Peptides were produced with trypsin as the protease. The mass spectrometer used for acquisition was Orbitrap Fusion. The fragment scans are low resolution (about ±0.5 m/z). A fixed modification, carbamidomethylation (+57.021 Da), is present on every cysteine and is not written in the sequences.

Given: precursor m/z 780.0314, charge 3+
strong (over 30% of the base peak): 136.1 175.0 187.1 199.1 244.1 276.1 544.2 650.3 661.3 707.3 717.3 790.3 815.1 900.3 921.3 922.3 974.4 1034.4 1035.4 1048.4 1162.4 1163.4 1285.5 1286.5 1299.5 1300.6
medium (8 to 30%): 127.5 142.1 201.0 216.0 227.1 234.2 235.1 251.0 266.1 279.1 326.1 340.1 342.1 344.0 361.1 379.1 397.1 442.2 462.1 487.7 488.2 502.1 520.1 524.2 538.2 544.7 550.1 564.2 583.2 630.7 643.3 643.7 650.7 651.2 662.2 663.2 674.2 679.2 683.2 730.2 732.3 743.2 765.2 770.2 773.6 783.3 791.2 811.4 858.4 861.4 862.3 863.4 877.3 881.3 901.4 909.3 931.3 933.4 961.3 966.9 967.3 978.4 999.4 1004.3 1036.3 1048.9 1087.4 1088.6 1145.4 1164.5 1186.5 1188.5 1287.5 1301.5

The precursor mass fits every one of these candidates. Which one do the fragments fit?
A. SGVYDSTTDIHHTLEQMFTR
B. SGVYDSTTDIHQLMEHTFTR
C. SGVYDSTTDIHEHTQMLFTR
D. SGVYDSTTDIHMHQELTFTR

Selected: B, SGVYDSTTDIHQLMEHTFTR. The b and y ions that match come to 13 for A, 17 for B, 12 for C and 13 for D.

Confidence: very strong, 99%
Peak annotations: imm(Y) 136.1; y1 175.0; a3 216.0; b3 244.1; y2 276.1; a4 379.1; b10^2 520.1; y4 524.2; y5-18 643.3; y10^2 650.3; y5 661.3; y5 isotope 662.2; y11^2 707.3; y6 790.3; b8 811.4; y13^2 815.1; y7 921.3; y16^2 966.9; y8 1034.4; y17^2 1048.4; y9-17 1145.4; y9 1162.4; y9 isotope 1163.4; y10 1299.5